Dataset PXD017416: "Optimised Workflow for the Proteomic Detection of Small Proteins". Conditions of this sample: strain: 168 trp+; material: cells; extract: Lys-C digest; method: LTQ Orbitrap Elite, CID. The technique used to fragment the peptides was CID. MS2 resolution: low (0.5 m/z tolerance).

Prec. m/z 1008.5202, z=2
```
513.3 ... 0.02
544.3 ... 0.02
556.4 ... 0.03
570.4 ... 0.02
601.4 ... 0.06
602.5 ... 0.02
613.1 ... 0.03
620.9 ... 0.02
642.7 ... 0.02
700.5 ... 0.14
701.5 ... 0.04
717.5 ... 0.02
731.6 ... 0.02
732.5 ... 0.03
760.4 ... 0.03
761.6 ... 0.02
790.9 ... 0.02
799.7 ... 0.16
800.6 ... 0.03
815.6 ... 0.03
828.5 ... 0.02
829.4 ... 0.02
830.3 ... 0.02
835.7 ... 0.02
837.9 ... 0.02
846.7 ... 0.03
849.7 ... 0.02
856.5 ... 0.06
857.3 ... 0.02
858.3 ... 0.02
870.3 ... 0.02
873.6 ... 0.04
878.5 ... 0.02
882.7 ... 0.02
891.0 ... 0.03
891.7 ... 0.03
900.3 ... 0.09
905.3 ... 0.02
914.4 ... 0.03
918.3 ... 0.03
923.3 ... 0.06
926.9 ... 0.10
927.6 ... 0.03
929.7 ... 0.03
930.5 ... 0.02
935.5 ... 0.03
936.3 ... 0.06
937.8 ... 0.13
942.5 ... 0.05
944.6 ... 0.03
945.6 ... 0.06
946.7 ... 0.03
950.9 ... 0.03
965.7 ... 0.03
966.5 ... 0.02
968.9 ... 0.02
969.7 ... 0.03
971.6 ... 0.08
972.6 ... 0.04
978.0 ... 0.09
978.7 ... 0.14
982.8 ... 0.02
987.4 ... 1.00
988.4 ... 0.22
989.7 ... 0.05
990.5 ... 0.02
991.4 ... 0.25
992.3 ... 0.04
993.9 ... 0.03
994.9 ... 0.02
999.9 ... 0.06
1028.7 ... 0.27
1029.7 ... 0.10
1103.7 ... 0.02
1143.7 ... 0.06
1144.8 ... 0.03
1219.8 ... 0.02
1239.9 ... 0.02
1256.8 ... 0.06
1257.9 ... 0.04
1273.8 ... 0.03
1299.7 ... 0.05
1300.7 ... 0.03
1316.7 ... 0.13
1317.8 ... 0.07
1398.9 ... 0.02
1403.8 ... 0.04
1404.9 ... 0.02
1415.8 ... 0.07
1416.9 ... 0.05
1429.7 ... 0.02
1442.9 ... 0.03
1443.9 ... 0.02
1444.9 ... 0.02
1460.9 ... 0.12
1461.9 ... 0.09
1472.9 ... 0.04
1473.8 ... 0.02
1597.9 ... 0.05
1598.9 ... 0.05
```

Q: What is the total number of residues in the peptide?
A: It has 18 residues.

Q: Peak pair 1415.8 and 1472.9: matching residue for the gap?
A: The observed gap, 57.1, agrees with the residue mass of glycine (G), 57.0.

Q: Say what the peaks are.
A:
601.4 y6
700.5 y7 +V
815.6 y8 +D
1028.7 y10 +GR
1143.7 y11 +D
1256.8 y12 +L
1403.8 y13 +F
1460.9 y14 +G
1597.9 y15 +H
799.7 y15(2+)
937.8 y17(2+) +YI
556.4 b4
760.4 b6 +GF
873.6 b7 +L
1316.7 b11
1415.8 b12 +V
1472.9 b13 +G
900.3 b16(2+) +PQT
1442.9 y14-18
1299.7 b11-17
732.5 a6
602.5 y6 iso1
701.5 y7 iso1
1029.7 y10 iso1
1144.8 y11 iso1
1257.9 y12 iso1
1300.7 b11-17 iso1
1317.8 b11 iso1
1404.9 y13 iso1
1416.9 b12 iso1
1443.9 y14-18 iso1
1461.9 y14 iso1
1473.8 b13 iso1
1598.9 y15 iso1

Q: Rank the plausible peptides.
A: [Carbamyl]-VYIHGFLDGRDVGPQTAK
Match probability: 0.85
Next best: n/a